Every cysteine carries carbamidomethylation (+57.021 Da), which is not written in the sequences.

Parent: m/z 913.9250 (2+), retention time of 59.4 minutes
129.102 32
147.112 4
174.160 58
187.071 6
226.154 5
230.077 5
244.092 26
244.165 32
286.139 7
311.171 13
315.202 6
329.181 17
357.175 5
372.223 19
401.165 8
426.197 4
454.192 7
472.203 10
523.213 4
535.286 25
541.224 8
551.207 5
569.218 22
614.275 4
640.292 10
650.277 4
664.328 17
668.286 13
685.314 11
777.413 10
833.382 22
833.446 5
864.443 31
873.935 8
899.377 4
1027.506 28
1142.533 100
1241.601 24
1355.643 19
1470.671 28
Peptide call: ADGLDNVDYSIEYGAPK
Posterior probability: 99%
PTMs: none
Share of listed intensity explained: 78%
Backbone bonds with an ion: 15 of 16
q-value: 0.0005
Interpreted peaks: y1-H2O+ 129.102 | y1+ 147.112 | b2+ 187.071 | y2-H2O+ 226.154 | internal-DN 230.077 | b3+ 244.092 | y2+ 244.165 | internal-DGL 286.139 | y3+ 315.202 | a4+ 329.181 | b4+ 357.175 | y4+ 372.223 | internal-DGLD 401.165 | b5-H2O+ 454.192 | b5+ 472.203 | y5+ 535.286 | b6-NH3+ 569.218 | y6+ 664.328 | b7-NH3+ 668.286 | b7+ 685.314 | y7+ 777.413 | y8+ 864.443 | y9+ 1027.506 | y10+ 1142.533 | y11+ 1241.601 | y12+ 1355.643 | y13+ 1470.671

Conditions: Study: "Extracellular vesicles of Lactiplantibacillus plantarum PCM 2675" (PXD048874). Sample details: organism: Lactiplantibacillus plantarum; strain: PCM 2675; material: extracellular vesicles; medium: MRS agar. Proteolysis: trypsin. Data were collected on Q Exactive HF.